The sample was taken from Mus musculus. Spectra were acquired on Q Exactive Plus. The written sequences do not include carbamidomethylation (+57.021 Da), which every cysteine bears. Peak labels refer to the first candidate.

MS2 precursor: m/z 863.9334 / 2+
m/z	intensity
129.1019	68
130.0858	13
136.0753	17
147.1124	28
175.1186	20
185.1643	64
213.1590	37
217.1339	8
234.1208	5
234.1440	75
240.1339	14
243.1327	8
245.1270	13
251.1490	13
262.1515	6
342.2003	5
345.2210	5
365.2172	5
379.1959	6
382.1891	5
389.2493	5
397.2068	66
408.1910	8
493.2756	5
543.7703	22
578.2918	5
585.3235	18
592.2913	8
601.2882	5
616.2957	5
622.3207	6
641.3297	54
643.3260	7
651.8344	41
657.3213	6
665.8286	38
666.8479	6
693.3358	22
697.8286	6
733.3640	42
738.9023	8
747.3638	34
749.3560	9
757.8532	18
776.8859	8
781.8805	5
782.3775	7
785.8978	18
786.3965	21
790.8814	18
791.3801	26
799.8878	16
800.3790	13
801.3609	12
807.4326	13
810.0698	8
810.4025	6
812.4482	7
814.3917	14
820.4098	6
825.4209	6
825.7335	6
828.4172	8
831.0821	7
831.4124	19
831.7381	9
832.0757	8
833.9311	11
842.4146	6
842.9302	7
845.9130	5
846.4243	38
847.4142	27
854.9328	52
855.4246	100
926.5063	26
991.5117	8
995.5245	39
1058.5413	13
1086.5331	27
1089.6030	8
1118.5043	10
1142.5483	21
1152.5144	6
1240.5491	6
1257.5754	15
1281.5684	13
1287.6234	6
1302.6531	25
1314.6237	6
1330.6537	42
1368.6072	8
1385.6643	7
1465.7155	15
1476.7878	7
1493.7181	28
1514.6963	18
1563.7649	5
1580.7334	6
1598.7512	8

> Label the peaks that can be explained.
[(147.1124, "y1"), (234.1440, "y2"), (397.2068, "y3"), (641.3297, "y5"), (801.3609, "y6"), (1142.5483, "y9"), (1257.5754, "y10"), (1385.6643, "y11"), (693.3358, "y11 2+"), (1514.6963, "y12"), (757.8532, "y12 2+"), (814.3917, "y13 2+"), (213.1590, "b2"), (342.2003, "b3"), (585.3235, "b5"), (812.4482, "b7"), (926.5063, "b8"), (1086.5331, "b9"), (543.7703, "b9 2+"), (592.2913, "b10 2+"), (1330.6537, "b11"), (665.8286, "b11 2+"), (1493.7181, "b12"), (747.3638, "b12 2+"), (1580.7334, "b13"), (790.8814, "b13 2+"), (129.1019, "y1-H2O"), (130.0858, "y1-NH3"), (379.1959, "y3-H2O"), (1240.5491, "y10-NH3"), (1368.6072, "y11-NH3"), (749.3560, "y12-NH3 2+"), (657.3213, "b11-NH3 2+"), (781.8805, "b13-H2O 2+"), (782.3775, "b13-NH3 2+"), (185.1643, "a2"), (1058.5413, "a9"), (1302.6531, "a11"), (1465.7155, "a12"), (854.9328, "precursor-H2O 2+"), (855.4246, "precursor-NH3 2+"), (217.1339, "internal PF-CO"), (243.1327, "internal LE"), (245.1270, "internal PF"), (408.1910, "internal PFY"), (136.0753, "immonium Y"), (791.3801, "b13 2+ 13C")]

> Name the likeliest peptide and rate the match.
1. VLEKDRANCPFYSK: very strong

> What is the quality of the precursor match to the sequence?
+0.8 ppm, based on a calculated m/z of 863.9327.

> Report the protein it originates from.
U2 small nuclear ribonucleoprotein auxiliary factor 35 kDa subunit-related protein 2 (Zrsr2, Q62377), residues 168 to 181.

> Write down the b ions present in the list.
b2, b3, b5, b7, b8, b9, b10, b11, b12 and b13.